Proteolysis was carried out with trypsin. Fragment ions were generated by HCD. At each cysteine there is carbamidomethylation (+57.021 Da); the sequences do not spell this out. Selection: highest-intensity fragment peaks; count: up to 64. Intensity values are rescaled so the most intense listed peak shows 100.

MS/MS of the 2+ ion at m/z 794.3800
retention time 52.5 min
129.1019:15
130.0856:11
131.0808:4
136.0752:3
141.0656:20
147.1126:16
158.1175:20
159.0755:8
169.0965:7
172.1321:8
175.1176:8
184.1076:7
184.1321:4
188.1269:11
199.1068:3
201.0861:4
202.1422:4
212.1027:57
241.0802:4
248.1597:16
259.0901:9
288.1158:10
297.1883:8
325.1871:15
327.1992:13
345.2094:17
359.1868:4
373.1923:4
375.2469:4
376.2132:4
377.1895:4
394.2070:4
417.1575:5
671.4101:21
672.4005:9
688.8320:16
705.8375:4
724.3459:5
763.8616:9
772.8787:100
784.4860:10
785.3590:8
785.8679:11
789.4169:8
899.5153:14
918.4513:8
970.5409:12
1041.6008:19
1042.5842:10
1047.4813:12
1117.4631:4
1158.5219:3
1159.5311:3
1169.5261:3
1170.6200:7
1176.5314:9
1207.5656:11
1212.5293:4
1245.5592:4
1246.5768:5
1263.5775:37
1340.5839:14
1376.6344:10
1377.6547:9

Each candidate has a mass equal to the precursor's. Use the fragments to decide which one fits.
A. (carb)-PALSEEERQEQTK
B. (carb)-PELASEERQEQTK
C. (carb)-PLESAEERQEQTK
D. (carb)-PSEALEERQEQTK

The answer is A. A count of matched b and y ions gives 14 for A, 9 for B, 9 for C and 9 for D.

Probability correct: 99%
Peak annotations:
ion	m/z
y1	147.1126
y2	248.1597
y3	376.2132
y6	789.4169
y7	918.4513
y8	1047.4813
y9	1176.5314
y10	1263.5775
y11	1376.6344
y11(2+)	688.8320
y12(2+)	724.3459
b1	141.0656
b2	212.1027
b3	325.1871
b10	1212.5293
b11	1340.5839
y1-18	129.1019
y1-17	130.0856
y3-17	359.1868
y9-18	1158.5219
y9-17	1159.5311
y10-18	1245.5592
y10-17	1246.5768
b4-18	394.2070
a2	184.1076
a3	297.1883
precursor-18(2+)	785.3590
precursor-17(2+)	785.8679
Probably co-isolated: SAEEEAADLPTKPTK/2 at m/z 793.90, with b2 159.0755, b3 288.1158, y3 345.2094, b4 417.1575, y7 784.4860, y8 899.5153